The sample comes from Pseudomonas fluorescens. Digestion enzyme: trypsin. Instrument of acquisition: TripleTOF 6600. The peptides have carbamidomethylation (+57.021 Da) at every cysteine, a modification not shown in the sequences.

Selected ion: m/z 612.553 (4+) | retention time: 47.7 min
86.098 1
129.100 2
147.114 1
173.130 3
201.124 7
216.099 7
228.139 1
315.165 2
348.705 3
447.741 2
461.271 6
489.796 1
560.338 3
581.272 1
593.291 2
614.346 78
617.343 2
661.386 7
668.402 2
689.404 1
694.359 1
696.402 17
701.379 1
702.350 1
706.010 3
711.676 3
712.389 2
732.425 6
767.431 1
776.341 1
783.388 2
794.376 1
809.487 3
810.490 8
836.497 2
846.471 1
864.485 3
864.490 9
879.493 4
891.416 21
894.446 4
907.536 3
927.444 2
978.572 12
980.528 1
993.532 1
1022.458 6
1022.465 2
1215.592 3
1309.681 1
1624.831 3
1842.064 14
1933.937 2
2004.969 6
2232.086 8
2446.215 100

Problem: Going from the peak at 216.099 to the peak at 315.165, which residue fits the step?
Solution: gap=99.066; residue=valine (V); residue mass=99.068

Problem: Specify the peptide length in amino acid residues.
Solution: 24 residues in total.

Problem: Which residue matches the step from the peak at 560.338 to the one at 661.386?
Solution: gap=101.048; residue=threonine (T); residue mass=101.048

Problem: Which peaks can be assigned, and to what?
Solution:
129.10	y1-H2O
147.11	y1
216.10	b2
315.17	b3
461.27	y5
560.34	y6
661.39	y7
711.68	y21^3+
732.43	y8
776.34	b15-NH3^2+
879.49	y9
980.53	y10
1022.47	b20^2+
1624.83	y16
1933.94	y19
2004.97	y20
2232.09	y22

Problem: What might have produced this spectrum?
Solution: {"TNVQADGHSGRDQTTFATVGTGVK": 0.99}

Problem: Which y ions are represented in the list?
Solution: y1, y5, y6, y7, y8, y9, y10, y16, y19, y20, y21 and y22.